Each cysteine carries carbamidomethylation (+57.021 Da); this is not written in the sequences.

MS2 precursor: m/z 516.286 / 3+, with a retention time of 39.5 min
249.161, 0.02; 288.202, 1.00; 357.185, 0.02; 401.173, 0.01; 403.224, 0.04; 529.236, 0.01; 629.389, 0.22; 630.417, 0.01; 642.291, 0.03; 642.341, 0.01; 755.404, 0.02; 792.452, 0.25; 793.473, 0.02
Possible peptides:
1) IQDLDGIYLIDLR (confidence 99%)
Molecular formula: C70H115N17O22 | Monoisotopic mass: 1545.8403 Da | Bonds covered: 6 of 12 | Source protein: Leucine-rich repeat-containing N-terminal plant-type domain-containing protein (COLO4_30249, A0A1R3H9S0) | Residues: 104-116 | Taxon: Corchorus olitorius | Neutral mass: 1545.836 Da
Labelled peaks: y2 288.202 | y6 792.452 | y5 629.389 | y3 403.224 | b6 642.291 | b3 357.185 | b7 755.404

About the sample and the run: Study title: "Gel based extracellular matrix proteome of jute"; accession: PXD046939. This one is from Corchorus olitorius. Conditions of this sample: strain: O-4; material: seedling. Digestion protease: trypsin. Note that the instrument was TripleTOF 6600.